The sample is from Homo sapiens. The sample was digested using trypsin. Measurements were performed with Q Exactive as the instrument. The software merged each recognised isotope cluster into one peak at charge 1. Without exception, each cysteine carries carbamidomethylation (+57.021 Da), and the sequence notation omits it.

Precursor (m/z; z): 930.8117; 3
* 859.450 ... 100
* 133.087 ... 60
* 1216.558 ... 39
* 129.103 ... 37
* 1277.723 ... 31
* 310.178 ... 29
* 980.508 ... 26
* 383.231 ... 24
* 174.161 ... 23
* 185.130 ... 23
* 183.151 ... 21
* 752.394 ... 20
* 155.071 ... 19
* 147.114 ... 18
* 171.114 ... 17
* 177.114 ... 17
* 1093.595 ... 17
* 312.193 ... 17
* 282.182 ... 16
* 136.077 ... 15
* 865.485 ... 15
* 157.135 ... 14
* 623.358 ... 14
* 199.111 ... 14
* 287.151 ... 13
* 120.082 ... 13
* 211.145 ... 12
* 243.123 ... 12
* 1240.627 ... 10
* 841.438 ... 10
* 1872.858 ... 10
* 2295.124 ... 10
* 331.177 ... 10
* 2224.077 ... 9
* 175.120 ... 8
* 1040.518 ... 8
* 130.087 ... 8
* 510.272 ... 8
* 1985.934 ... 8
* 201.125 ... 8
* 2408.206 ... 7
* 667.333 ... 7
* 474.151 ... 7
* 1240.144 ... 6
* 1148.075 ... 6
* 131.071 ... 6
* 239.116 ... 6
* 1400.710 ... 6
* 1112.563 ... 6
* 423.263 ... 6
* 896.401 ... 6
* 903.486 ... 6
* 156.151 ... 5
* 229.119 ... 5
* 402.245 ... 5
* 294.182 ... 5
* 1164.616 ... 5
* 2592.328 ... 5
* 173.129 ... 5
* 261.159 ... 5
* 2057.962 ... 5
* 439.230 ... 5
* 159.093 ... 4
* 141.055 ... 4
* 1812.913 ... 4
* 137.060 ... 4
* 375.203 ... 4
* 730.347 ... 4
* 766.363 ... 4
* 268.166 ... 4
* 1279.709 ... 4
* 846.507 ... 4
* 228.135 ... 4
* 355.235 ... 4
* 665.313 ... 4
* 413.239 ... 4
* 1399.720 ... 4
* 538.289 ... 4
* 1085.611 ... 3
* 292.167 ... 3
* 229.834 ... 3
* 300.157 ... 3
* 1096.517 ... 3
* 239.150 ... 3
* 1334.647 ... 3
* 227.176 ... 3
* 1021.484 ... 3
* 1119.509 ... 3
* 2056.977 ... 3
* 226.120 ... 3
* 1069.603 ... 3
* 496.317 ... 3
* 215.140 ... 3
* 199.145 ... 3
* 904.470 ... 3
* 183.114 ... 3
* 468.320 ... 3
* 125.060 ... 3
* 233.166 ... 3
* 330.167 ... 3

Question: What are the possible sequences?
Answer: TPIALATGIRPFPTEESINDEDIYK [99%]

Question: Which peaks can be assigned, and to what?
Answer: 147.114 -> y1 | 310.178 -> y2 | 423.263 -> y3 | 538.289 -> y4 | 667.333 -> y5 | 896.401 -> y7 | 1096.517 -> y9 | 2224.077 -> y19 | 2295.124 -> y20 | 1148.075 -> y20²⁺ | 2408.206 -> y21 | 2592.328 -> y23 | 199.111 -> b2 | 312.193 -> b3 | 383.231 -> b4 | 496.317 -> b5 | 129.103 -> y1-H2O | 130.087 -> y1-NH3 | 292.167 -> y2-H2O | 294.182 -> b3-H2O | 171.114 -> a2 | 355.235 -> a4 | 468.320 -> a5 | 282.182 -> internal PIA | 330.167 -> internal ESI | 474.151 -> internal NDED | 120.082 -> Imm-F | 136.077 -> Imm-Y

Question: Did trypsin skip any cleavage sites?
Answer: Count: 0.

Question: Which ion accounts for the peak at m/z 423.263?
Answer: m/z 423.263 = y3; the last 3 residues (IYK), charge 1+.

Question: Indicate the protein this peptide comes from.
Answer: Guanine nucleotide exchange factor VAV3 (VAV3, Q9UKW4), residues 118 to 142.